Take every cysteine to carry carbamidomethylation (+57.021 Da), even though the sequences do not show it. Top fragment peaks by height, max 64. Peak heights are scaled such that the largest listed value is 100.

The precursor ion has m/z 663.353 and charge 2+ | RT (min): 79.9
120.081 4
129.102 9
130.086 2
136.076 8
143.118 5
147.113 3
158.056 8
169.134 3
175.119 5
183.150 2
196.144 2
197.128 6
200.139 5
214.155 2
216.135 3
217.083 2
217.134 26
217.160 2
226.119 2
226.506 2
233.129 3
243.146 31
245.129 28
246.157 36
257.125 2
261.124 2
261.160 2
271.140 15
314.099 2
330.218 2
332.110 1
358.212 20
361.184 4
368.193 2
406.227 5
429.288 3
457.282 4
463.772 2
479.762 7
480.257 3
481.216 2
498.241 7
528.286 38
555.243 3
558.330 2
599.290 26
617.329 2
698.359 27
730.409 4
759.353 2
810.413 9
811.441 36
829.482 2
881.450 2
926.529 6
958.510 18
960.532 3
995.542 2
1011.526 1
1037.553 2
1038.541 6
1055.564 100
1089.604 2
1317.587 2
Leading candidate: [Carbamyl]-GGIPFLVTHDAR - 0.85; something else - 0.15
Mods: carbamylation on the N-terminus; Molecular formula: C59H92N18O17; Matched intensity: 80%; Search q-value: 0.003; Precursor neutral mass: 1324.691 Da; Order taken from the database: G1-G2
Peak identities:
immonium F 120.08
b(2) 158.06
y(1) 175.12
internal PF-CO 217.13
a(3) 243.15
internal PF 245.13
y(2) 246.16
internal FL 261.16
b(3) 271.14
internal IPF 358.21
y(3) 361.18
b(4) 368.19
y(7)^2 406.23
internal PFLV 457.28
y(8)^2 479.76
y(4)-NH3 481.22
y(4) 498.24
y(9)^2 528.29
internal PFLVT 558.33
y(5) 599.29
y(6) 698.36
y(7) 811.44
y(8) 958.51
y(9)-H2O 1037.55
y(9)-NH3 1038.54
y(9) 1055.56

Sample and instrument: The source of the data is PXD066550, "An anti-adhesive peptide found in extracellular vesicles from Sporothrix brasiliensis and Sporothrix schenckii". The sample comes from Sporothrix sp. Digestion of the proteins employed trypsin. Fragmentation was carried out by HCD, with Orbitrap Exploris 480 as the instrument.